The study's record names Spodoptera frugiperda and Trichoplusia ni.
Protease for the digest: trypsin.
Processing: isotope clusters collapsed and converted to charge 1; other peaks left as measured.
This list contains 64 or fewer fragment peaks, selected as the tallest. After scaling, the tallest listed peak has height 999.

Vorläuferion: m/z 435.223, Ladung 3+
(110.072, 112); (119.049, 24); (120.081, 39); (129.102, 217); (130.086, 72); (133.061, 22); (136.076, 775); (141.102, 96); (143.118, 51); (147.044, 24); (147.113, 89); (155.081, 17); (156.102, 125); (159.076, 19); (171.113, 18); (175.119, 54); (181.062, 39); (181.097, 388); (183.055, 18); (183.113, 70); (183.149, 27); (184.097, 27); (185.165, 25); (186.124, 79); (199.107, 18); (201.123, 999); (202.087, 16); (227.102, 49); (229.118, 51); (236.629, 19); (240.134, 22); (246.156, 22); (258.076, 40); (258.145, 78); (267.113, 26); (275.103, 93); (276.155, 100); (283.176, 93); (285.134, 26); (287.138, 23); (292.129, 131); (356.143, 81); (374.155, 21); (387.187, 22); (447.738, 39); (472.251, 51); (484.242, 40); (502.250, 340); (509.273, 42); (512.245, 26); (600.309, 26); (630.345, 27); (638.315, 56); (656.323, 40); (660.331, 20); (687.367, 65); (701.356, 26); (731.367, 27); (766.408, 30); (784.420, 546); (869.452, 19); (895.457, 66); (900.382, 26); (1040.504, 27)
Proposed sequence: DIYQPGKPEEK (99%)
Mods: none
Elemental formula: C58H90N14O20
Monoisotopic mass: 1302.6456 Da
Explained intensity: 70%
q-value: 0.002
Neutral mass: 1302.647 Da
Explained peaks: 129.102 y1-H2O, 130.086 y1-NH3, 136.076 imm Y, 147.113 y1, 155.081 PG internal, 186.124 GK internal, 199.107 PE-CO internal, 201.123 a2, 227.102 PE internal, 229.118 b2, 258.145 y2-H2O, 276.155 y2, 283.176 PGK internal, 292.129 YQ internal, 356.143 PEE internal, 387.187 y3-H2O, 447.738 y8-H2O 2+, 484.242 y4-H2O, 502.250 y4, 509.273 PGKPE internal, 630.345 y5, 638.315 PGKPEE internal, 687.367 y6, 766.408 y7-H2O, 784.420 y7, 895.457 y8-NH3